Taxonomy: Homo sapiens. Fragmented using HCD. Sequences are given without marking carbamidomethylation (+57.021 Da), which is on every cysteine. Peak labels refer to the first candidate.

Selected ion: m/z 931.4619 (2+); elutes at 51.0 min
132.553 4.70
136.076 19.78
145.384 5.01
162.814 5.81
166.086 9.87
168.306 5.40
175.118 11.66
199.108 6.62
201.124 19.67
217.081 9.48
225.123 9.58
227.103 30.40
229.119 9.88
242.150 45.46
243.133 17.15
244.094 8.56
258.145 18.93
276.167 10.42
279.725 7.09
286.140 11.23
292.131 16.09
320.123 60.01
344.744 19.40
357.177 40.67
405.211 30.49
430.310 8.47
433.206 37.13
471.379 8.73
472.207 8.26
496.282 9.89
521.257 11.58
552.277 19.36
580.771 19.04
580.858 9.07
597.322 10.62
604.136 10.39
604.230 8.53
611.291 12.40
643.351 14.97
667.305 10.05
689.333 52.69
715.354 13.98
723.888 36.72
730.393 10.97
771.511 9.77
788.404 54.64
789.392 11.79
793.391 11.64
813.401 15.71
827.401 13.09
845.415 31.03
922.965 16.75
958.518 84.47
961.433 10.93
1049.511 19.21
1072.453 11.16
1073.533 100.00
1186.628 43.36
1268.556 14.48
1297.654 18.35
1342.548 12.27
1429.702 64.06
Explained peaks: 175.118 is y1 | 276.167 is y2 | 405.211 is y3 | 552.277 is y4 | 689.333 is y5 | 788.404 is y6 | 958.518 is y8 | 1073.533 is y9 | 1186.628 is y10 | 1429.702 is y12 | 715.354 is y12 2+ | 320.123 is b3 | 433.206 is b4 | 789.392 is b7 | 961.433 is b9 | 1297.654 is y11-NH3 | 292.131 is a3 | 201.124 is int ID-CO | 229.119 is int ID | 242.150 is int QI | 244.094 is int DQ | 286.140 is int IDG | 357.177 is int IDQ
Peptide: N[Deamidated]GFIDQIDGIVHFETR
ID confidence: 99%
PTMs: deamidation on N1
Molecular formula: C83H124N22O27
Precursor mass error: +4.6 ppm
Share of listed intensity explained: 60%
Backbone bonds with an ion: 12 of 15
Protein match: COP9 signalosome complex subunit 4 (COPS4, Q9BT78)
Location: 349-364
Protein's organism: Homo sapiens
Observed mass: 1860.909 Da
Order taken from the database: N1-F3, D5-Q6